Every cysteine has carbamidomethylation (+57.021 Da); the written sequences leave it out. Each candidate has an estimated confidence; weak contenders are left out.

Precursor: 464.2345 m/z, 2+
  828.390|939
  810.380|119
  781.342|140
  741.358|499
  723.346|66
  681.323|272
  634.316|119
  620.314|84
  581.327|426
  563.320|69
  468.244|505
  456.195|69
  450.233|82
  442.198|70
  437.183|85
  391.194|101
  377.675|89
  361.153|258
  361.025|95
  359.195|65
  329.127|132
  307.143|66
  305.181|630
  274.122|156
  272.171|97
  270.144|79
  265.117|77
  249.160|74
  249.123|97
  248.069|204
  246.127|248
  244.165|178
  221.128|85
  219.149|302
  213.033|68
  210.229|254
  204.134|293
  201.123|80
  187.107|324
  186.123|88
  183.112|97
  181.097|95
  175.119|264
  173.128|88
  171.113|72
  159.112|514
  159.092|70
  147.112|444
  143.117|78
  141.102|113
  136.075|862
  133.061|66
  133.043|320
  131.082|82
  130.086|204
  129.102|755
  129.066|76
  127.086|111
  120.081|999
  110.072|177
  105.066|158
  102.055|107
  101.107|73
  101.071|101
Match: VSCLYTGK [99%]
Formula: C40H66N10O13S | Precursor mass error: +1.4 ppm | Residues whose order the peaks leave open: none
Ion assignments: 147.112 (y1), 204.134 (y2), 305.181 (y3), 468.244 (y4), 581.327 (y5), 741.358 (y6), 828.390 (y7), 187.107 (b2), 129.102 (y1-18), 130.086 (y1-17), 186.123 (y2-18), 450.233 (y4-18), 563.320 (y5-18), 723.346 (y6-18), 810.380 (y7-18), 329.127 (b3-18), 159.112 (a2), 246.127 (int(CL-28)), 248.069 (int(SC)), 265.117 (int(YT)), 274.122 (int(CL)), 361.153 (int(SCL)), 437.183 (int(CLY)), 101.107 (K immonium), 133.043 (C(cam) immonium), 136.075 (Y immonium)

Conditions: Derived from Actinia fragacea. Digestion was done with trypsin. Spectrometer: Q Exactive HF.